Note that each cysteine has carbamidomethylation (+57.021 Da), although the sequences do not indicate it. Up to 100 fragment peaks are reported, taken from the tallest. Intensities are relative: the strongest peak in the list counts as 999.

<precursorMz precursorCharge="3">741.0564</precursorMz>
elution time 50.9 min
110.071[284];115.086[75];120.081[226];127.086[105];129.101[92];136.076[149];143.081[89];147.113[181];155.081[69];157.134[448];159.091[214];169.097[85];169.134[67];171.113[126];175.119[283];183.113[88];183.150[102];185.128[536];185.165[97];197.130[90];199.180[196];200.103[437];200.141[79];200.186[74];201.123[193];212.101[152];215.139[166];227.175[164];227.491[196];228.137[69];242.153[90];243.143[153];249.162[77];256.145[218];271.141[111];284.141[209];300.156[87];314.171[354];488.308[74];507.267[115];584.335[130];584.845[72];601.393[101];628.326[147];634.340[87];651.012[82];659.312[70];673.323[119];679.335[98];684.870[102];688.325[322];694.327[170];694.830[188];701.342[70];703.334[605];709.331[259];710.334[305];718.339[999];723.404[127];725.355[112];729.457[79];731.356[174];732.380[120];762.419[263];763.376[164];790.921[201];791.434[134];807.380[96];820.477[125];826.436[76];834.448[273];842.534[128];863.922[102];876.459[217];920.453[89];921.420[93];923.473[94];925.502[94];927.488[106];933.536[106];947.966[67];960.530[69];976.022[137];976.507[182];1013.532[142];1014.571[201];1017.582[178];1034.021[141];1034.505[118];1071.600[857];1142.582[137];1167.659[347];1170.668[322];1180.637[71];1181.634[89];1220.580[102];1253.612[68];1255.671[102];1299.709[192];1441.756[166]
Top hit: AAGAPWSGPGTTPHLQSIFLGR
Estimated probability: 0.99
Mods: none | Formula: C101H153N29O28 | Calculated mass: 2220.1440 Da | Mass error: +1.5 ppm | Matched intensity: 22% | Cleavages seen: 11 of 21 | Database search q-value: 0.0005 | Protein: ADP-ribosyl cyclase/cyclic ADP-ribose hydrolase (BST1, F1MLP3) | Residues: 31-52 | Protein's organism: Bos taurus | Observed mass: 2220.147 Da | Residues whose order the peaks leave open: P9-T12, P13-H14, Q16-G21
Ion assignments:
- 175.12: y1
- 820.48: y7
- 933.54: y8
- 1167.66: y10
- 584.34: y10^2+
- 762.42: y14^2+
- 790.92: y15^2+
- 834.45: y16^2+
- 927.49: y17^2+
- 976.02: y18^2+
- 143.08: b2
- 200.10: b3
- 271.14: b4
- 701.34: b15^2+
- 115.09: a2
- 243.14: a4
- 212.10: GPG internal
- 300.16: TTP internal
- 110.07: H immonium
- 120.08: F immonium
- 159.09: W immonium

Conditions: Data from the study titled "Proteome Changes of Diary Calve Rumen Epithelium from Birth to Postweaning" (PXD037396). The sample is from Bos taurus. Conditions of this sample: strain: Holstein; material: rumen epithelium. Enzymatic digestion was performed using trypsin. Spectra were recorded on Q Exactive HF using HCD fragmentation.